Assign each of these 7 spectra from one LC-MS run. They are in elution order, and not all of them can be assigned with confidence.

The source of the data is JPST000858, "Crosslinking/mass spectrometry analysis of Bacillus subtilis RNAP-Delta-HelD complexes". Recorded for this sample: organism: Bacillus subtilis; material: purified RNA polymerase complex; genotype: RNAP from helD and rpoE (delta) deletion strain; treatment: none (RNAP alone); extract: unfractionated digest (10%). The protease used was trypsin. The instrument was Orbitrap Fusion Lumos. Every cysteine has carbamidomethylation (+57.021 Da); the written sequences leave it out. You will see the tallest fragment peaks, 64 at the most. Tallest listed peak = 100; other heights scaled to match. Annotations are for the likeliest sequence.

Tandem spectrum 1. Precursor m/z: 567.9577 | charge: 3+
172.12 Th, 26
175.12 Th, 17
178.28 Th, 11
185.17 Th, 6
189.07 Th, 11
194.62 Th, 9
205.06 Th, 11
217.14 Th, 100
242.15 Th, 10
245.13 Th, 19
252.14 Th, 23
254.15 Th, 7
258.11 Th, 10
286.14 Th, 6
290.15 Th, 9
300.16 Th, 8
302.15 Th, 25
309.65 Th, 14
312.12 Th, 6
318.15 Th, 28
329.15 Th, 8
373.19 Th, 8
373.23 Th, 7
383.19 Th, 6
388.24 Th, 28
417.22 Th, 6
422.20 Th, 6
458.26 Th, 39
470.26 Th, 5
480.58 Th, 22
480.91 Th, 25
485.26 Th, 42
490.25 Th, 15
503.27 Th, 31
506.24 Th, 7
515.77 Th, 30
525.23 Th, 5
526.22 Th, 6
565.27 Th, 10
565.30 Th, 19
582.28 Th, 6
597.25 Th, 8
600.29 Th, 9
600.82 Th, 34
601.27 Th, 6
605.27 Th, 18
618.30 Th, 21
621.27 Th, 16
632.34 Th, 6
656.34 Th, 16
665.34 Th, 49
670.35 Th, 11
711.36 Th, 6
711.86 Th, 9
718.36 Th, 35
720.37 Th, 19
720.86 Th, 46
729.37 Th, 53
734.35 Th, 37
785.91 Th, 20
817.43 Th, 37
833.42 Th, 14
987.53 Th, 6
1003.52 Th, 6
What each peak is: none
Possible sequences: unassigned
Precursor neutral mass: 1700.851 Da

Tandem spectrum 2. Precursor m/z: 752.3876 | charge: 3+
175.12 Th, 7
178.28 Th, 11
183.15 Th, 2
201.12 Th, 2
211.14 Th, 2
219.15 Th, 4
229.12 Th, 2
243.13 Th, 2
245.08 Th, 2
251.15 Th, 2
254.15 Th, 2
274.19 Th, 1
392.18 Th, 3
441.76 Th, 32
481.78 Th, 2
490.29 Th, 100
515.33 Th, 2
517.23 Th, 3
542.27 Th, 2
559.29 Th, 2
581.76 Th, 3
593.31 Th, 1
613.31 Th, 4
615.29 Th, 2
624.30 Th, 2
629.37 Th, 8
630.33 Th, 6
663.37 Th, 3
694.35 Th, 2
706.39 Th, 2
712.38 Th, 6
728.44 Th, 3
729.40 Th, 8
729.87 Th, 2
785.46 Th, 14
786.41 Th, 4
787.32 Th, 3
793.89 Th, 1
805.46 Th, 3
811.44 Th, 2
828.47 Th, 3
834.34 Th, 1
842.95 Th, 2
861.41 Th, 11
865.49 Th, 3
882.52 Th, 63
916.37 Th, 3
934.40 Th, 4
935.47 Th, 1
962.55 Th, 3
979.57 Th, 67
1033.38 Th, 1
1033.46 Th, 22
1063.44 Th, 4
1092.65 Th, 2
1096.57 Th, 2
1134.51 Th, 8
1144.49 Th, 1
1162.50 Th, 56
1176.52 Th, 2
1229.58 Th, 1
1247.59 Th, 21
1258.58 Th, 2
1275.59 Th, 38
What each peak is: none
Possible sequences: unidentified
Precursor neutral mass: 2254.141 Da

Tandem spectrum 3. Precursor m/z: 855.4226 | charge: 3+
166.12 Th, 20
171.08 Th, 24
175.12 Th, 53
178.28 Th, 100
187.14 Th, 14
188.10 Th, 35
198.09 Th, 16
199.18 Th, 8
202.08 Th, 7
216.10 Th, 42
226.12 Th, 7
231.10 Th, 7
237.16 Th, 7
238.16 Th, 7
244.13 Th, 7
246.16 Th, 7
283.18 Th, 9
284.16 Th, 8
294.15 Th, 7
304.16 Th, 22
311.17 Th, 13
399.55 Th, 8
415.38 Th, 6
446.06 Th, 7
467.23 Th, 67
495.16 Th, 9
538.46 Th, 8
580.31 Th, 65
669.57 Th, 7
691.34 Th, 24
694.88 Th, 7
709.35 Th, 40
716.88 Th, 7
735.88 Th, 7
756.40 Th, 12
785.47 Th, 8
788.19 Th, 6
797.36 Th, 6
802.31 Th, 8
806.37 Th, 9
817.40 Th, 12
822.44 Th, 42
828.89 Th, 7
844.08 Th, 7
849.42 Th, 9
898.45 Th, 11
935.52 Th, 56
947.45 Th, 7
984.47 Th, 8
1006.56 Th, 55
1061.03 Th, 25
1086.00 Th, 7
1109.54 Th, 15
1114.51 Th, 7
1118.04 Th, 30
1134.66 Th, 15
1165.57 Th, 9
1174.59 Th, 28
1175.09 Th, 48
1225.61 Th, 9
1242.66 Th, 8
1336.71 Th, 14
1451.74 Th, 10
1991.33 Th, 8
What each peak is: none
Possible sequences: no reliable match
Precursor neutral mass: 2563.246 Da

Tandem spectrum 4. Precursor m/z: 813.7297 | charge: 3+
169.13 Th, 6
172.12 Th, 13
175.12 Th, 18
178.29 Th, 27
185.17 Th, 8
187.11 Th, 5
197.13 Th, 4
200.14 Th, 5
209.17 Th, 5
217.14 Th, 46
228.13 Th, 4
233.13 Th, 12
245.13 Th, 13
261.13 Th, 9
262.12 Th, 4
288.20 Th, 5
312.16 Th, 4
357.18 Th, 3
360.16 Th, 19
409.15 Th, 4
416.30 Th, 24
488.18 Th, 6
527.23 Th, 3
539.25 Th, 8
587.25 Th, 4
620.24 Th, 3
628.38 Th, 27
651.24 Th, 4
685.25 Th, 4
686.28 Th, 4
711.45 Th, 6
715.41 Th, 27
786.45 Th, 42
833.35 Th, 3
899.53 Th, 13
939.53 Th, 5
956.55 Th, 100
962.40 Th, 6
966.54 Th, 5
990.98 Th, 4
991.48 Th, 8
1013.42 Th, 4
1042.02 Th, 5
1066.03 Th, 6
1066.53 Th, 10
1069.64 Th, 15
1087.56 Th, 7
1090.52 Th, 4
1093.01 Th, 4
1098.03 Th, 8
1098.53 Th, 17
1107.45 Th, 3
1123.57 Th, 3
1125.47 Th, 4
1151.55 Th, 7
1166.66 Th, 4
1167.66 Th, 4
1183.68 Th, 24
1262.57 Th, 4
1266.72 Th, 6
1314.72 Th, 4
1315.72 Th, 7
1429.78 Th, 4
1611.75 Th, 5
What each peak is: none
Possible sequences: unidentified
Precursor neutral mass: 2438.167 Da

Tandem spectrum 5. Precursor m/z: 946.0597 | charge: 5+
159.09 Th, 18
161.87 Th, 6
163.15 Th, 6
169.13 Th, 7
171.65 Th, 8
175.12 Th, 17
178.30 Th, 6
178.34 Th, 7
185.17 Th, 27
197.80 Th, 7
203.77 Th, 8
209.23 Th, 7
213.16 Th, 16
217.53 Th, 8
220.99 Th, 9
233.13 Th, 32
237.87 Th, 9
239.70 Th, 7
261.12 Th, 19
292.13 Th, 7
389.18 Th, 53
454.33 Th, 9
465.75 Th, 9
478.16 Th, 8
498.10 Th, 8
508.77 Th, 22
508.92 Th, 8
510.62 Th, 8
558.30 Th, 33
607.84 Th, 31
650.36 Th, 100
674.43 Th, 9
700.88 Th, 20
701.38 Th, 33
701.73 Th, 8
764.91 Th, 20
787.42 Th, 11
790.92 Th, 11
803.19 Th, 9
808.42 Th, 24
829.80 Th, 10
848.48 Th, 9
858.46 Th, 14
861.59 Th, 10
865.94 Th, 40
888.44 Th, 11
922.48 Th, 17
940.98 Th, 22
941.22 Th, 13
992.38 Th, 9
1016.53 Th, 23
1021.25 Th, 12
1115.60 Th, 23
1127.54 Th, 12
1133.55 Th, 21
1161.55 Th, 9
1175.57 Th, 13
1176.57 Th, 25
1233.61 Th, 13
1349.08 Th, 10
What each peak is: none
Possible sequences: no confident match
Precursor neutral mass: 4725.262 Da

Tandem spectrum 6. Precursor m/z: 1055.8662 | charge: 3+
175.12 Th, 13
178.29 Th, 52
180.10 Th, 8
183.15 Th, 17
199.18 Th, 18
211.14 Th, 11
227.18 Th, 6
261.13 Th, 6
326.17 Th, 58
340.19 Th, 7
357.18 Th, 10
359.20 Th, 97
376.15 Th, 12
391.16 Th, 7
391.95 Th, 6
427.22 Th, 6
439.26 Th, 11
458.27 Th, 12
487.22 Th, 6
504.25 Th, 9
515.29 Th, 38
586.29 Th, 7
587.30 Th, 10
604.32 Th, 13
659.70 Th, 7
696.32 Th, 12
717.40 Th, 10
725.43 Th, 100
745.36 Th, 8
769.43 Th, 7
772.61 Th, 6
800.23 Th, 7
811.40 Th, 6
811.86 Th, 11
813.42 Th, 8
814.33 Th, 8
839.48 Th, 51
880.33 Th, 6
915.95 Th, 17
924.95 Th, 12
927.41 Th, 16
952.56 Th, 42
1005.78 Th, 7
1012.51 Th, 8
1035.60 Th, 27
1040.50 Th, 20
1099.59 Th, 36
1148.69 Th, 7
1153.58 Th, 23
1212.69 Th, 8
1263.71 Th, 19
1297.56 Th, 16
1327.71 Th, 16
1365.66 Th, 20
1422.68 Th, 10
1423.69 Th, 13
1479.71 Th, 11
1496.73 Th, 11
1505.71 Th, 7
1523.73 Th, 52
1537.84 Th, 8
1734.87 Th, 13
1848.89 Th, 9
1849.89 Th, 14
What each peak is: 175.12 is y1 +R, 359.20 is y3 +PS, 458.27 is y4 +V, 515.29 is y5 +G, 725.43 is y7 +PL, 839.48 is y8 +N, 952.56 is y9 +L, 1099.59 is y10 +M[Oxidation], 1212.69 is y11 +I, 1327.71 is y12 +D, 1537.84 is y14 +PI, 769.43 is y14++, 439.26 is b4, 927.41 is b8, 1035.60 is y10-CH4SO, 1263.71 is y12-CH4SO, 183.15 is internal LP-CO, 211.14 is internal LP, 261.13 is internal PY, 326.17 is internal VPE, 376.15 is internal DIM[Oxidation], 586.29 is internal PYLPD
Possible sequences:
1. IVPEEDM[Oxidation]PYLPDGRPIDIM[Oxidation]LNPLGVPSR, probability 0.90
Precursor error: -3.7 ppm | Explained intensity: 54% | Precursor neutral mass: 3164.577 Da

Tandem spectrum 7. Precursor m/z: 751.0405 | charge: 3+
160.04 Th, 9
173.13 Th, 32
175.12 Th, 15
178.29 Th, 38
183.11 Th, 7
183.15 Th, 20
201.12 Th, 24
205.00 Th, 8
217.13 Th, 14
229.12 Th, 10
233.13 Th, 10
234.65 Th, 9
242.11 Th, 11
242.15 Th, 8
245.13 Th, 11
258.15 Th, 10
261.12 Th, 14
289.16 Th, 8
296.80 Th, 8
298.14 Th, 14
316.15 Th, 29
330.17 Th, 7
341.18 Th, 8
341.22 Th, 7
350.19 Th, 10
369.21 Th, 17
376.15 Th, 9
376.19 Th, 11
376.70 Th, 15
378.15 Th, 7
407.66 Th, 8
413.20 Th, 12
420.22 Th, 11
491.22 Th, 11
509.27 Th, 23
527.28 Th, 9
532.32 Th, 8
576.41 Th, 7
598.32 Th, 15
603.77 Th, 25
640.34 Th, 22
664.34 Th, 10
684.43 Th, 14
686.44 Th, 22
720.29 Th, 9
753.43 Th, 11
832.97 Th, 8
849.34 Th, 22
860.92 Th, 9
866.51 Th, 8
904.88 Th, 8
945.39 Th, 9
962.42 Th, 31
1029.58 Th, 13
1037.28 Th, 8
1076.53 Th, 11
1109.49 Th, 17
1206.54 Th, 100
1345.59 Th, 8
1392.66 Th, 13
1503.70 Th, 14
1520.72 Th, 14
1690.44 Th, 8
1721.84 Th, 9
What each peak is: none
Possible sequences: no confident match
Precursor neutral mass: 2250.100 Da